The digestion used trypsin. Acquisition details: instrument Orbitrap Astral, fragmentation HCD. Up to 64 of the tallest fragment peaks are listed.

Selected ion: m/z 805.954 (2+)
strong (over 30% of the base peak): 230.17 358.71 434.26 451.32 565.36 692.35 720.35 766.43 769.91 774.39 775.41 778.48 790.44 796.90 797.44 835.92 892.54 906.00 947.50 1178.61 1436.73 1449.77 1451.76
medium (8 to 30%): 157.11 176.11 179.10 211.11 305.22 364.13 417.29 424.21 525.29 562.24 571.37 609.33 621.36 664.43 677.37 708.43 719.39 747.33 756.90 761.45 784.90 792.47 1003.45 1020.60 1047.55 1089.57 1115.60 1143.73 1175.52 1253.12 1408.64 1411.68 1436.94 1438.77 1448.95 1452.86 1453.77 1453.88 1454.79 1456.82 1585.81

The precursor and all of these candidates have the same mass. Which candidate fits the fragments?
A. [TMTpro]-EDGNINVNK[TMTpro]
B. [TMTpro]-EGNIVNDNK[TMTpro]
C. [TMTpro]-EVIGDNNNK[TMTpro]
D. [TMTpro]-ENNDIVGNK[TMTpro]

A, which is [TMTpro]-EDGNINVNK[TMTpro]. Match counts for b and y ions: 6 for A, 3 for B, 3 for C and 3 for D.

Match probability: 0.99
Identified fragments: b1 434.26, y1 451.32, y2 565.36, y3 664.43, a4 692.35, b4 720.35, y4-NH3 761.45, y4 778.48, precursor-NH3(2+) 797.44